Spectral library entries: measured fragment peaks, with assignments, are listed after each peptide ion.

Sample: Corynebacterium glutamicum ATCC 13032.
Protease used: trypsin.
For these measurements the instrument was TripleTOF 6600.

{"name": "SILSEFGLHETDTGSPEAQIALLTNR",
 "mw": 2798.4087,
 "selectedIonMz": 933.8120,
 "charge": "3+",
 "x": [110.072,120.080,129.101,157.098,158.094,173.129,175.120,183.097,185.134,199.107,200.106,201.124,215.138,227.106,267.112,270.159,272.137,289.160,298.137,300.150,308.175,312.165,314.206,315.170,355.188,373.185,381.213,390.207,401.231,426.194,456.232,468.243,483.186,503.290,538.270,539.291,584.278,599.360,610.333,616.377,653.286,671.349,687.416,706.386,710.289,716.375,782.419,784.406,800.355,800.500,911.541,913.427,928.557,985.499,999.602,1113.581,1128.620,1225.690,1312.644,1329.666,1470.759,1556.711,1574.716,1686.897],
 "y": [33.4,19.2,10.7,14.0,10.0,100.0,29.1,18.3,24.7,32.6,9.8,43.0,10.7,64.4,17.0,9.9,13.0,9.8,21.7,10.7,11.5,10.6,12.3,11.1,14.4,12.7,13.1,19.8,12.5,14.1,11.7,10.1,14.7,27.7,11.5,14.5,20.1,9.2,10.9,39.1,20.1,17.3,91.5,11.1,9.2,11.1,12.1,10.1,13.9,50.4,13.9,12.5,50.1,10.7,57.6,17.4,23.8,53.3,9.5,15.8,16.5,18.8,12.6,11.1],
 "ann": ["immonium H","immonium F","","","y1-NH3","a2","y1","","","","","b2","internal LT","","","","y2-NH3","y2","internal PEA","","","","b3","","","y3-NH3","","y3","","","","","internal HETD","y4","","","","y5-NH3","","y5","","","y6","","","b7-H2O","","y15-H2O++","","y7","y8-NH3","","y8","","y9","","y10","y11","","","","b15-H2O","b15","y16"]}
Estimated confidence: 0.99

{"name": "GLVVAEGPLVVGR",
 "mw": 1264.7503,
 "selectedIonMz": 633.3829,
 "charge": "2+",
 "x": [102.060,116.076,120.089,129.101,136.073,143.122,171.128,175.119,183.155,209.133,230.125,240.152,242.158,270.184,284.141,285.155,321.190,323.142,324.146,330.175,331.207,334.169,353.220,367.208,375.180,379.192,381.173,416.205,442.272,468.255,470.264,586.319,601.298,615.311,617.281,640.421,643.411,697.429,700.315,709.401,715.429,734.259,790.419,800.426,807.393,808.474,826.469,848.386,849.416,897.534,922.401,979.539,996.610,1158.462,1161.596],
 "y": [23.8,23.8,23.8,40.9,29.7,82.3,70.8,78.9,23.8,21.0,29.0,34.9,23.8,47.6,23.8,23.0,19.4,17.8,29.0,25.4,23.8,19.6,18.0,18.0,18.7,19.6,23.0,19.4,20.1,40.5,35.7,17.8,18.0,18.7,19.4,29.0,17.1,100.0,17.1,11.9,12.0,11.2,13.5,11.9,11.9,11.9,77.0,10.4,8.2,82.9,11.9,13.5,94.1,23.1,17.1],
 "ann": ["","","","","","","","y1","","","","","","b3","","","","","","","y3","","","","","","","","","","","","","","","y6","","y7","","","","","","","","y8-H2O","y8","","","","","y10-NH3","","",""]}
Estimated confidence: 0.99

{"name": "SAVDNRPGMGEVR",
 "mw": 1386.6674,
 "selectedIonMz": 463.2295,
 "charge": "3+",
 "x": [110.074,112.089,115.082,120.082,129.104,131.084,136.074,143.121,147.111,155.086,159.079,175.121,177.105,183.149,195.093,211.137,213.110,215.114,244.166,254.128,257.166,274.190,315.179,316.849,334.863,352.139,352.870,358.198,367.822,373.182,386.184,407.214,409.788,426.804,445.240,460.242,502.271,528.273,548.797,553.247,556.291,565.783,585.295,603.306,609.271,613.291,648.311,711.319,714.320,716.393,723.318,725.310,728.338,742.332,745.364,796.396,813.441,840.358,857.366,858.357,928.422,956.449,1015.521,1229.604],
 "y": [13.2,14.0,9.8,17.4,21.3,84.4,23.9,11.2,9.6,16.6,27.8,60.1,18.0,46.9,14.4,9.8,10.7,9.8,28.5,17.8,8.8,59.5,24.9,26.6,31.5,9.8,33.2,12.9,9.8,14.7,10.2,11.4,11.4,11.4,14.7,9.3,18.0,22.9,9.7,13.1,9.8,19.6,13.1,77.1,10.2,15.6,29.4,9.6,18.0,40.7,14.7,12.9,16.1,32.7,100.0,9.6,16.4,16.5,18.4,11.4,20.5,16.6,36.6,12.7],
 "ann": ["","immonium R-NH3","","","","","","","","","b2","y1","","","","","","","","","","y2","","","","","","","","y7++","","","","","","","","","","","","y10++","","","","","y6","","","","","","y7-NH3","","y7","","","","","","b9","","y9","y11"]}
Estimated confidence: 0.99